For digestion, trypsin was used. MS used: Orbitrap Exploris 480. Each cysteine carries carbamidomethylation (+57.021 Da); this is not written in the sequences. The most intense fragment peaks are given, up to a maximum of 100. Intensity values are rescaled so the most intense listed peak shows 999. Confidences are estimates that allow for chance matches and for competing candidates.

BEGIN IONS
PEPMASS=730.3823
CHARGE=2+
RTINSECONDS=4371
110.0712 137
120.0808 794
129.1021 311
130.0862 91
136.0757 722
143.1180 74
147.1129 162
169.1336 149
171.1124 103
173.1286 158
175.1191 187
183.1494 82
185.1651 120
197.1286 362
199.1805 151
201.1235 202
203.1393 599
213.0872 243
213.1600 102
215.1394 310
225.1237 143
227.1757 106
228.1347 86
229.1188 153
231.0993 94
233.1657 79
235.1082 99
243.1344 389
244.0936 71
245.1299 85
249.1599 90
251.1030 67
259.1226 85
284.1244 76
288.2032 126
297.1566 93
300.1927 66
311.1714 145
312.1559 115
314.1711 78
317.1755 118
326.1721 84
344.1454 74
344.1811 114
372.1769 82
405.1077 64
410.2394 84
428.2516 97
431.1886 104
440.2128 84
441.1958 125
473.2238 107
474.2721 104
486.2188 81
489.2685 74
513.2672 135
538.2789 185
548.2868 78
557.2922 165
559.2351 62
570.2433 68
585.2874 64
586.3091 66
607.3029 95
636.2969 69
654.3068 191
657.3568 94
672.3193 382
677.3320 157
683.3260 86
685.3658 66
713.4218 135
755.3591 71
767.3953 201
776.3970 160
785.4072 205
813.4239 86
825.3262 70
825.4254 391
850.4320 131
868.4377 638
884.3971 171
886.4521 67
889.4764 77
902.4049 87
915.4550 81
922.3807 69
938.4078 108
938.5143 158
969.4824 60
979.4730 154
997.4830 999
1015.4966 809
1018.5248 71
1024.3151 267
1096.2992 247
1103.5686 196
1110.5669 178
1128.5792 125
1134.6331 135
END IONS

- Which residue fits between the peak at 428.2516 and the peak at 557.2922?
  Here the gap is 129.0406, a match for glutamate (E) with its residue mass of 129.0426.

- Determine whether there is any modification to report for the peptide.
  No, there is none to report.

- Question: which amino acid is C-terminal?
  Residue: alanine (A).

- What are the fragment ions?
  143.12 -> a(2), 171.11 -> b(2), 203.14 -> y(2), 228.13 -> b(3), 311.17 -> b(4)-H2O, 314.17 -> y(3)-H2O, 326.17 -> LTE-H2O internal, 344.15 -> VED internal, 344.18 -> LTE internal, 372.18 -> ELE internal, 410.24 -> b(5)-H2O, 428.25 -> b(5), 473.22 -> TELE internal, 557.29 -> b(6), 654.31 -> b(7)-H2O, 672.32 -> b(7), 767.40 -> b(8)-H2O, 785.41 -> b(8), 868.44 -> b(9)-H2O, 886.45 -> b(9), 997.48 -> b(10)-H2O, 1015.50 -> b(10), 1110.57 -> b(11)-H2O, 1128.58 -> b(11)

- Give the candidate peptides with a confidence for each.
  LGGTVEDLTELELA
Estimated confidence: 0.99